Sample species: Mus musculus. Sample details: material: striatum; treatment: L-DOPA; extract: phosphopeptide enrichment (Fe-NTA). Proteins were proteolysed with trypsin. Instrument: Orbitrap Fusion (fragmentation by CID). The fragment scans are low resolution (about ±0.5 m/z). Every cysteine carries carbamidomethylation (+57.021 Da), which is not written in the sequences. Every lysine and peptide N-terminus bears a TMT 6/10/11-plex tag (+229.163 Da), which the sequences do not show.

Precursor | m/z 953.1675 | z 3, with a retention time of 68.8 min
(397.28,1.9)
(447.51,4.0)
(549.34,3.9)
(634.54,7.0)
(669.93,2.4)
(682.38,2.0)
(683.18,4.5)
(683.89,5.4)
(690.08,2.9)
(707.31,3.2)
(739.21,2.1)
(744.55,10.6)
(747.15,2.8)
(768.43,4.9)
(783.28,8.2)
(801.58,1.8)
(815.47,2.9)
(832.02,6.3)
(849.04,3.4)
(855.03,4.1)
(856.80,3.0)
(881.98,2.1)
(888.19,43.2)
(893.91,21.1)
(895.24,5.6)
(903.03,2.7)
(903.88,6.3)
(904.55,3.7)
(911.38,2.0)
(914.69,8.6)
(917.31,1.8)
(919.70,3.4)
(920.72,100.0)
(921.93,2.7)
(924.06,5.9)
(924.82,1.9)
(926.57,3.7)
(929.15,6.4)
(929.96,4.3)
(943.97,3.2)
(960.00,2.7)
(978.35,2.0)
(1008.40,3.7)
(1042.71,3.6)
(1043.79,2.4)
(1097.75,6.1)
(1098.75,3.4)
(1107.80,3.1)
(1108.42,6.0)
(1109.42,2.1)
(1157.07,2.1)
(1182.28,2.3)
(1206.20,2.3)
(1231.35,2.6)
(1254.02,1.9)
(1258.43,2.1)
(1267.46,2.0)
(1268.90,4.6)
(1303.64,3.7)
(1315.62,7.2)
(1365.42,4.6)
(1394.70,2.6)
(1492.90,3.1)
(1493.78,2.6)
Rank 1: S(ph)PGEAKSPAEPKS(ph)PAEAK 70%; SPGEAKS(ph)PAEPKS(ph)PAEAK 25%
These differ only in where the modification sits.
Protein: Neurofilament heavy polypeptide (Nefh, P19246)
Location: 679-696
Protein's organism: Mus musculus
Peak labels, assuming the first:
* 920.72 = precursor-H3PO4 3+
* 744.55 = y5
* 634.54 = y8-H3PO4 2+
* 832.02 = y11 2+
* 1268.90 = y7
* 447.51 = y2
* 1492.90 = b10
* 1231.35 = y17 2+
* 1493.78 = b10 isotope
* 1182.28 = y17-H3PO4 2+
* 1206.20 = b16 2+
* 911.38 = y6
* 397.28 = b1